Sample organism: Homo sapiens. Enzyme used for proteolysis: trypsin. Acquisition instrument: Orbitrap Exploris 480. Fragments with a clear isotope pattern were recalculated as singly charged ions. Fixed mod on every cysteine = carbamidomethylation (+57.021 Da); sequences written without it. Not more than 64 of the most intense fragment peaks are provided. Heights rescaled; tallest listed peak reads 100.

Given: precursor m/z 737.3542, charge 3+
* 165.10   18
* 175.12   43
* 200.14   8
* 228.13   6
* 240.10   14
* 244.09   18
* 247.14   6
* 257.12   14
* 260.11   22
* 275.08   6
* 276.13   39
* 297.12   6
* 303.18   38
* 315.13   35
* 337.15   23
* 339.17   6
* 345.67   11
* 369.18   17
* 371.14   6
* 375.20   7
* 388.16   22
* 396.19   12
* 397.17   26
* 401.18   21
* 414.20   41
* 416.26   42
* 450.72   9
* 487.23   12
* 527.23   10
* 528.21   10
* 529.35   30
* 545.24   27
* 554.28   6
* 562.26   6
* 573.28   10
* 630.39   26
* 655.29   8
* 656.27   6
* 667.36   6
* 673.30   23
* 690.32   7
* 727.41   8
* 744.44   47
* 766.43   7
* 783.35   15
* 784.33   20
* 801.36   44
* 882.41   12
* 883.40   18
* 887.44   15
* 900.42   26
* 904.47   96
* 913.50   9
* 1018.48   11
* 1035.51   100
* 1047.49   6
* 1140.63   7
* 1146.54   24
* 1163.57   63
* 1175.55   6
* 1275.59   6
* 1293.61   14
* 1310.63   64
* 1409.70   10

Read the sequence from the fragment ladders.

Precursor neutral mass is 2209.041 Da (m/z 737.3542, charge state 3+).

y series, read from the C-terminus, beginning at water plus a proton (19.018):
y1 175.12: +156.10 = R
y2 303.18: +128.06 = Q
y3 416.26: +113.08 = L/I
y4 529.35: +113.09 = L/I
y5 630.39: +101.04 = T
y6 744.44: +114.05 = N
y7 904.47: +160.03 = C(+57.02)
y8 1035.51: +131.04 = M
y9 1163.57: +128.06 = Q
y10 1310.63: +147.06 = F
y11 1409.70: +99.07 = V
Intact peptide (MH+) less the final y ion: 800.35 = unidentified residues

Starting from a proton (1.007), the b series reads from the N-terminus:
b2 244.09: +243.08 = tentatively D + Q, or E + N, or G + W, order unknown
b3 315.13: +71.04 = A
b4 414.20: +99.07 = V
b5 545.24: +131.04 = M
b6 673.30: +128.06 = Q
b7 801.36: +128.06 = Q
b8 900.42: +99.06 = V
b9 1047.49: +147.07 = F
b10 1175.55: +128.06 = Q

So far the sequence reads [243.08 Da]AVMQQVFQMCNTLLQR, with masses in place of the unread parts. Any L could be I.

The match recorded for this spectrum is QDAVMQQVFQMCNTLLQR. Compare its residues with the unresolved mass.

- QD: calculated 243.086, observed 243.08
Its calculated mass is 2209.044 Da, and the precursor gives 2209.041.

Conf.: 99%
Ion assignments:
175.12  y1
200.14  internal-QV-CO
228.13  internal-QV
244.09  b2
247.14  internal-VF
257.12  internal-QQ
260.11  internal-MQ
275.08  internal-CN
276.13  internal-FQ
297.12  b3-H2O
303.18  y2
315.13  b3
375.20  internal-QVF
388.16  internal-MQQ
396.19  b4-H2O
397.17  b4-NH3
414.20  b4
416.26  y3
487.23  internal-VMQQ
527.23  b5-H2O
528.21  b5-NH3
529.35  y4
545.24  b5
573.28  y9-H2O²⁺
630.39  y5
655.29  b6-H2O
656.27  b6-NH3
673.30  b6
727.41  y6-NH3
744.44  y6
783.35  b7-H2O
784.33  b7-NH3
801.36  b7
882.41  b8-H2O
883.40  b8-NH3
887.44  y7-NH3
900.42  b8
904.47  y7
1018.48  y8-NH3
1035.51  y8
1047.49  b9
1146.54  y9-NH3
1163.57  y9
1175.55  b10
1293.61  y10-NH3
1310.63  y10
1409.70  y11